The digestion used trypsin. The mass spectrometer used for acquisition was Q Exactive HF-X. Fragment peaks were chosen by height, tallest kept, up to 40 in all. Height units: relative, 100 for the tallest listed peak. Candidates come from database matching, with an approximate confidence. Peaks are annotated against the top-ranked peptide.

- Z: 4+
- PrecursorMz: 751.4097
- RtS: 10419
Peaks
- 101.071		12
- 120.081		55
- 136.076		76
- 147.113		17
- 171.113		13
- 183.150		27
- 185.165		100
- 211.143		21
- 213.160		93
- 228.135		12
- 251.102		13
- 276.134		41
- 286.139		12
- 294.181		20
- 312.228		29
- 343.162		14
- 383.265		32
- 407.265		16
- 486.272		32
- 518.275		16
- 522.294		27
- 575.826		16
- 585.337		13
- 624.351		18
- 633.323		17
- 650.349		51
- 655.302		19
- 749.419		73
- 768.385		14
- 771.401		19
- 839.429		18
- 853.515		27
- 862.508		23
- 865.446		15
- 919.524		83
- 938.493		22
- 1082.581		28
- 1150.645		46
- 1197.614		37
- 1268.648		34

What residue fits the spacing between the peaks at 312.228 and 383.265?
For a gap of 71.037, the match is alanine (A), with residue mass 71.037.

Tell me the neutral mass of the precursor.
Neutral mass: 3001.610 Da; formula: (m/z − 1.00728) × 4.

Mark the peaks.
147.113	y1
294.181	y2
407.265	y3
522.294	y4
650.349	y5
749.419	y6
862.508	y7
919.524	y8
1082.581	y9
1197.614	y10
1268.648	y11
213.160	b2
312.228	b3
383.265	b4
853.515	b8
1150.645	b11
575.826	b11^2+
624.351	b12^2+
633.323	y5-17
185.165	a2
171.113	int(VA)
183.150	int(PI-28)
211.143	int(PI)
228.135	int(IN)
276.134	int(FQ)
286.139	int(VAD)
343.162	int(VQD)
486.272	int(PIFQ)
585.337	int(PIFQV)
101.071	imm. Q
120.081	imm. F
136.076	imm. Y

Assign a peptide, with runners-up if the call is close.
VIVAINKDPEAPIFQVADYGLVQDLFK (prob. 0.99)

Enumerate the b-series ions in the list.
b2, b3, b4, b8, b11 and b12.

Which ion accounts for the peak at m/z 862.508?
The ion at m/z 862.508 is y7, corresponding to the last 7 residues (LVQDLFK), charge 1+.